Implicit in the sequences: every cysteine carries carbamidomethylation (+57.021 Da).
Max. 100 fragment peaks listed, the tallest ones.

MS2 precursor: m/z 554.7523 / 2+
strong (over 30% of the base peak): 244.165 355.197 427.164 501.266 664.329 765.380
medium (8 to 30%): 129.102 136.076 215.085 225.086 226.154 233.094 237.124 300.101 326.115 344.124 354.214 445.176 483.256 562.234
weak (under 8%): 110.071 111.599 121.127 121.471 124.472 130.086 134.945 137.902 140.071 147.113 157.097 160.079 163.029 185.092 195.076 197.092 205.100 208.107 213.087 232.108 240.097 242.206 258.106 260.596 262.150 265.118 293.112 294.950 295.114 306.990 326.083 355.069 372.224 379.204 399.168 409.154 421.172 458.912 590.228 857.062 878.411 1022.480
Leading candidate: [Gln->pyro-Glu]-QTMTYEQPK
Estimated probability: 99%
Next best: none found
Mods: cyclisation to pyroglutamate on the N-terminus
Error: -0.6 ppm
Share of listed intensity explained: 85%
Bonds covered: 7 of 8
Protein match: Multimerin-1 (MMRN1, Q13201)
Protein's organism: Homo sapiens
Stretches of unproven order: Q1-T2
Assigned peaks:
ion	m/z
y1-H2O	129.10
y1-NH3	130.09
immonium Y	136.08
y1	147.11
a2	185.09
b2-H2O	195.08
int(TM-CO)	205.10
b2	213.09
int(TM-H2O)	215.09
y2-H2O	226.15
int(TM)	233.09
int(TY-CO)	237.12
int(EQ-H2O)	240.10
y2	244.17
int(EQ)	258.11
int(TY)	265.12
int(YE)	293.11
b3-H2O	326.12
b3	344.12
y3-H2O	354.21
y3-NH3	355.20
y3	372.22
int(YEQ)	421.17
b4-H2O	427.16
b4	445.18
y4-H2O	483.26
y4	501.27
b5-H2O	590.23
y5	664.33
y6	765.38
y7-H2O	878.41

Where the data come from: The specimen is from Homo sapiens. The digesting enzyme was trypsin. The peptide ions were fragmented by HCD.